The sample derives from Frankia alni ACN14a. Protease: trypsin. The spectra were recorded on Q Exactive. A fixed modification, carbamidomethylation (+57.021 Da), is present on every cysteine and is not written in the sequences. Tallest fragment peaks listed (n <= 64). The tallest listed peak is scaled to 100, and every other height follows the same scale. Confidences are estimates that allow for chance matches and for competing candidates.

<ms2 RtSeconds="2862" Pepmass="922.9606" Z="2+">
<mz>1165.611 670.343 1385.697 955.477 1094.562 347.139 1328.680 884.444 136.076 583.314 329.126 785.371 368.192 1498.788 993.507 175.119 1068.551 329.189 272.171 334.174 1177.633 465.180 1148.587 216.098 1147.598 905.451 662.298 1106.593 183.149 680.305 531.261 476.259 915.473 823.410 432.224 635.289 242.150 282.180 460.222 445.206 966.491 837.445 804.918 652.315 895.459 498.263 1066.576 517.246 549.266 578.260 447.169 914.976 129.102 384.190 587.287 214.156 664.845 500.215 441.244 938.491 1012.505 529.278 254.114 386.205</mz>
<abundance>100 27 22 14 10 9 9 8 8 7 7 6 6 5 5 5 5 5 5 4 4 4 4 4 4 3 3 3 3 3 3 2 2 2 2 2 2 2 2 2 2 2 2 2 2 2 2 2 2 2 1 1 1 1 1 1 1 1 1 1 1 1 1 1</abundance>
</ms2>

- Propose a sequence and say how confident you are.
  MSQLGYPIAVDGHFGPR, almost certain, 99%

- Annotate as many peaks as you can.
  136.076 [immonium Y] | 175.119 [y1] | 214.156 [internal QL-CO] | 216.098 [internal SQ] | 242.150 [internal QL] | 272.171 [y2] | 282.180 [internal PIA] | 329.126 [b3-H2O] | 329.189 [y3] | 334.174 [internal LGY] | 347.139 [b3] | 386.205 [internal SQLG] | 460.222 [b4] | 476.259 [y4] | 500.215 [b5-NH3] | 517.246 [b5] | 583.314 [y11²⁺] | 652.315 [a6] | 662.298 [b6-H2O] | 664.845 [y12²⁺] | 670.343 [y6] | 680.305 [b6] | 785.371 [y7] | 804.918 [y15-H2O²⁺] | 884.444 [y8] | 955.477 [y9] | 1068.551 [y10] | 1147.598 [y11-H2O] | 1148.587 [y11-NH3] | 1165.611 [y11] | 1328.680 [y12] | 1385.697 [y13] | 1498.788 [y14]

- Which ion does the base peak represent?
  The ion at m/z 1165.611 is y11, corresponding to the last 11 residues (PIAVDGHFGPR), charge 1+.